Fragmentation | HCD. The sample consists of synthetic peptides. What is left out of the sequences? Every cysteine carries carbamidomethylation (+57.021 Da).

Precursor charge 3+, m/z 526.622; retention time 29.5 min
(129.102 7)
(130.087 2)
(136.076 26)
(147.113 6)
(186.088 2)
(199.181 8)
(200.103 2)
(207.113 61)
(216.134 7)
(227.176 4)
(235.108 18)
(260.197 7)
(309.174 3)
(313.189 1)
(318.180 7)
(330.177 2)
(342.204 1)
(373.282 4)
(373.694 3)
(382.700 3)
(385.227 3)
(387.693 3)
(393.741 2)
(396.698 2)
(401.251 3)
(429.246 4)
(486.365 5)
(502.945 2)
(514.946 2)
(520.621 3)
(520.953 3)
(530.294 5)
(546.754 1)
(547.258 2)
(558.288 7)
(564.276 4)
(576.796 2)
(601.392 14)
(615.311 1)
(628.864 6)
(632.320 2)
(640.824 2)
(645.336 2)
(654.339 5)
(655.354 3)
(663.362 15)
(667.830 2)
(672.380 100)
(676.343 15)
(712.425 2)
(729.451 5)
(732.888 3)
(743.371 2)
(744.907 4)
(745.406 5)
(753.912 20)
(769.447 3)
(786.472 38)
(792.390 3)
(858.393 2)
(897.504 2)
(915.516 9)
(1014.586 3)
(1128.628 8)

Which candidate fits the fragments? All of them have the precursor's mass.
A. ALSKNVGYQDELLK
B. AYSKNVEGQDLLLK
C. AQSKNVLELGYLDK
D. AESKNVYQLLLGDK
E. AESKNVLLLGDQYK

The peptide is AYSKNVEGQDLLLK (B).

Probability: 99%
Peak annotations: 129.102: y1-H2O, 130.087: y1-NH3, 136.076: Imm-Y, 147.113: y1, 186.088: int. GQ, 199.181: int. LL-CO, 207.113: a2, 216.134: int. SK, 227.176: int. LL, 235.108: b2, 260.197: y2, 330.177: int. SKN, 342.204: int. DLL, 373.282: y3, 385.227: y7-NH3++, 387.693: b7-H2O++, 393.741: y7++, 396.698: b7++, 429.246: int. SKNV, 486.365: y4, 502.945: y13+++, 520.621: p-H2O+++, 520.953: p-NH3+++, 546.754: b10++, 547.258: b10++ isotope, 564.276: b5, 601.392: y5, 628.864: y11++, 645.336: b6-H2O, 672.380: y12++, 712.425: y6-NH3, 729.451: y6, 744.907: y13-H2O++, 745.406: y13-NH3++, 753.912: y13++, 769.447: y7-NH3, 786.472: y7, 792.390: b7, 897.504: y8-H2O, 915.516: y8, 1014.586: y9, 1128.628: y10